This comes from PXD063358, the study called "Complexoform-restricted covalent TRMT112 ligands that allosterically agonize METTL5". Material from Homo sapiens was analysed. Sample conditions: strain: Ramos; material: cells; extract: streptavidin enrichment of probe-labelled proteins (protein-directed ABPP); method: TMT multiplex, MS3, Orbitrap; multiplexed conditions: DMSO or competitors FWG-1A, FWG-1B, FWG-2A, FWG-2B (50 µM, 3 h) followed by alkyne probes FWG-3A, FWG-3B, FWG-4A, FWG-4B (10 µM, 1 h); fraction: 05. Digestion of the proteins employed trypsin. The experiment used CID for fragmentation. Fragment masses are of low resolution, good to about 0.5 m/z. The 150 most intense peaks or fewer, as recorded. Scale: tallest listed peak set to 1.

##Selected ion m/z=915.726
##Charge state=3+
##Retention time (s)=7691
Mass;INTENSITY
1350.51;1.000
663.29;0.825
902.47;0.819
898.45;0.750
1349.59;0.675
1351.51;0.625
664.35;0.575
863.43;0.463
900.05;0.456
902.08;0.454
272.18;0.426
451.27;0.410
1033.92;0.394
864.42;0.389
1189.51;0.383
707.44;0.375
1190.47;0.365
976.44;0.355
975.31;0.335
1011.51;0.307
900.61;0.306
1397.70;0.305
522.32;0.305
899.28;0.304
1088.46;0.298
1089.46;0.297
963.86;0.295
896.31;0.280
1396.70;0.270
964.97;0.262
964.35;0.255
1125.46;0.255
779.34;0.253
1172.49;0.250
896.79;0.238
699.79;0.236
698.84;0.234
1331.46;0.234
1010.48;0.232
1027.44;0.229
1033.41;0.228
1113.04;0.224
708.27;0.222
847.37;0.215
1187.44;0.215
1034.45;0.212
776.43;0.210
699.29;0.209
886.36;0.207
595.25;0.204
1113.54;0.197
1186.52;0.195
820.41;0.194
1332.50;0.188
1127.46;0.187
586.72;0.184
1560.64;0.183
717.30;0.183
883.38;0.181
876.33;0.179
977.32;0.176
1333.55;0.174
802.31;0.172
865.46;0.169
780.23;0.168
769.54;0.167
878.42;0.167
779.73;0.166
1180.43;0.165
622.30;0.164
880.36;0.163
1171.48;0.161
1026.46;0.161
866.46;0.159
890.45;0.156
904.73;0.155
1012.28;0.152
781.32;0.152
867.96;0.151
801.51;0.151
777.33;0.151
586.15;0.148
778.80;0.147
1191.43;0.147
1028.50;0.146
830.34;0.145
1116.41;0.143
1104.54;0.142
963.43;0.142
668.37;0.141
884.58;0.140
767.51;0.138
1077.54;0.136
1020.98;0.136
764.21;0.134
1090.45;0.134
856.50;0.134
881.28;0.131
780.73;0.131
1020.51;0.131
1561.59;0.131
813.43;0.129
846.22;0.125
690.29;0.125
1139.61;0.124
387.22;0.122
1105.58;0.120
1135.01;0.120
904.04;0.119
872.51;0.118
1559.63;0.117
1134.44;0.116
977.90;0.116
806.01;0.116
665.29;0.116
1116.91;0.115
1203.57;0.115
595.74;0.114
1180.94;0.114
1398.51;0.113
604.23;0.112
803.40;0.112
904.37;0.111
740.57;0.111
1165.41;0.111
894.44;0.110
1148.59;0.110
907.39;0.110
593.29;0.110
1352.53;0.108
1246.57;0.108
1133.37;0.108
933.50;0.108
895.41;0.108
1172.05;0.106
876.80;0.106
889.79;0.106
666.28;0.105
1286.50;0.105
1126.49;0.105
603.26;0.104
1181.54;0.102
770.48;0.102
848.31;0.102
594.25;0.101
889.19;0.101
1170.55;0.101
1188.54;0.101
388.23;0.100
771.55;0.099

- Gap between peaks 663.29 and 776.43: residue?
  A residue mass of 113.08, that of leucine or isoleucine (L/I), matches the observed gap of 113.14.

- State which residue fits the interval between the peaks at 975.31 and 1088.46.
  The gap is 113.15, which matches leucine or isoleucine (L/I), residue mass 113.08.

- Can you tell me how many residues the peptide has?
  21 residues.

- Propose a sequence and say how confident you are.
  [Acetyl]-M[Oxidation]HNFEEELTC[Carbamidomethyl]PIC[Carbamidomethyl]YSIFEDPR
Confidence in the match: very strong

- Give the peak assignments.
  272.18 -> y2; 387.22 -> y3; 663.29 -> y5; 776.43 -> y6; 863.43 -> y7; 1026.46 -> y8; 1186.52 -> y9; 1396.70 -> y11; 698.84 -> y11^2; 778.80 -> y12^2; 717.30 -> b5; 846.22 -> b6; 975.31 -> b7; 1088.46 -> b8; 1189.51 -> b9; 595.25 -> b9^2; 1349.59 -> b10; 1559.63 -> b12; 1172.49 -> b9-NH3; 976.44 -> b15-H2O^2